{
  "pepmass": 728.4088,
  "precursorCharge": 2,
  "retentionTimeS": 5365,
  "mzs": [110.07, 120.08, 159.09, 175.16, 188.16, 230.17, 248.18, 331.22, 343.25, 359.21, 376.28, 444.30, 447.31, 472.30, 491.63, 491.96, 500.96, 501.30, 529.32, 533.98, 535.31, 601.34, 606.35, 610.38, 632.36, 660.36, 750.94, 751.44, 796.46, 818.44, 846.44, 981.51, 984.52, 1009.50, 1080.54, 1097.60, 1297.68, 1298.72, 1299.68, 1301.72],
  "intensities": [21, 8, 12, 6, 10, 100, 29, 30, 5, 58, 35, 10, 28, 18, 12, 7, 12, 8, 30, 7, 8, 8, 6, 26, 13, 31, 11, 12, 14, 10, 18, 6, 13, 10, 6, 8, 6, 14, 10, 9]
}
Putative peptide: [TMT6plex]-EIGMWYAK[TMT6plex]
Reliability: 99%
Formula: C63[13C]8H108N12[15N]2O16S
Monoisotopic mass: 1454.7998 Da
Intensity explained: 69%
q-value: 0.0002
Source protein: ATP-dependent DNA/RNA helicase DHX36 (DHX36, Q9H2U1)
Observed mass: 1454.803 Da
Residues the ladder does not order: none
Fragment assignments: 159.09 [immonium W]; 230.17 [whole tag]; 331.22 [a1]; 359.21 [b1]; 376.28 [y1]; 444.30 [a2]; 447.31 [y2]; 472.30 [b2]; 529.32 [b3]; 610.38 [y3]; 632.36 [a4]; 660.36 [b4]; 796.46 [y4]; 818.44 [a5]; 846.44 [b5]; 981.51 [a6]; 984.52 [y6]; 1009.50 [b6]; 1080.54 [b7]; 1097.60 [y7]

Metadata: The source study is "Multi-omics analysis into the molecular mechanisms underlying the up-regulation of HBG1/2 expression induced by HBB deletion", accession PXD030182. The analysed material came from Homo sapiens. FASP trypsin digestion, 6-plex TMT labelling, HPLC peptide fractionation, TiO2 phosphopeptide enrichment; nano-LC (EASY-nLC 1000) C18 gradient with formic acid/acetonitrile, Orbitrap Exploris 480, DDA top-15 HCD. Experimental condition: strain: HUDEP2; material: cells; mixed conditions: wild type and HBB knockout. The proteins underwent trypsin digestion. Fragmentation method: HCD.